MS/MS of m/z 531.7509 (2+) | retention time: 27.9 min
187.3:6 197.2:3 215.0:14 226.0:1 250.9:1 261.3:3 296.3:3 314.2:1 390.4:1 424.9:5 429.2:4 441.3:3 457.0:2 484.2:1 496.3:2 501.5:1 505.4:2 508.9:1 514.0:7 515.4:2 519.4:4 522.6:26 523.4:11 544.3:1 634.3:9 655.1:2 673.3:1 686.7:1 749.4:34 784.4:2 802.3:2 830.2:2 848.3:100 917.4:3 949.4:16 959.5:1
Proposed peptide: ITVDDEENK
ID confidence: very strong
Molecular formula: C43H71N11O20; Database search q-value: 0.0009; Species: Nephila pilipes; Neutral mass: 1061.487 Da; Order taken from the database: N8-K9
Fragment matches: 187.3 (a2), 197.2 (b2-H2O), 215.0 (b2), 261.3 (y2), 296.3 (b3-H2O), 424.9 (y7^2+), 429.2 (b4), 519.4 (y4), 522.6 (precursor-H2O^2+), 634.3 (y5), 749.4 (y6), 802.3 (b7), 830.2 (y7-H2O), 848.3 (y7), 949.4 (y8)

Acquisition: Source species: Nephila pilipes. Sample details: material: dragline silk. Proteins were subjected to digestion with trypsin. Data acquired on LTQ Orbitrap. MS2 resolution: low (0.5 m/z tolerance).